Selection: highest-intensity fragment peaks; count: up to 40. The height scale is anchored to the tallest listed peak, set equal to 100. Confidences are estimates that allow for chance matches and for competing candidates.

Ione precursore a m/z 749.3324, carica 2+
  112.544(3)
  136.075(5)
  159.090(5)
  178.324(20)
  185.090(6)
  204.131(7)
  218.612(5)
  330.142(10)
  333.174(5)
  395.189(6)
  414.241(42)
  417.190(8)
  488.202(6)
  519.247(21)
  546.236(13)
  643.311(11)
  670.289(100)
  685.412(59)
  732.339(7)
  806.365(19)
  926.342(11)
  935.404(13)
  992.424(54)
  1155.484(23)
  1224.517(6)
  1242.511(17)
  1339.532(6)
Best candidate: ASPSYGEYNDPAAR
Estimated confidence: secure
Modifications: none | Cleavages seen: 8 of 13
Marked peaks:
136.075 imm. Y
185.090 internal SP
414.241 y4
488.202 b5-18
643.311 y6
670.289 y12(2+)
806.365 y7
935.404 y8
992.424 y9
1155.484 y10
1224.517 y11-18
1242.511 y11

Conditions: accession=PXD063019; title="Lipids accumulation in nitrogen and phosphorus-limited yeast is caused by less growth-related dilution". The study covers Yarrowia lipolytica and Rhodotorula toruloides. Conditions of this sample: strain: IFO0880; material: cells; method: label-free data-dependent acquisition, Orbitrap Fusion Lumos. Proteolytic enzyme: trypsin. The spectra were recorded with HCD fragmentation.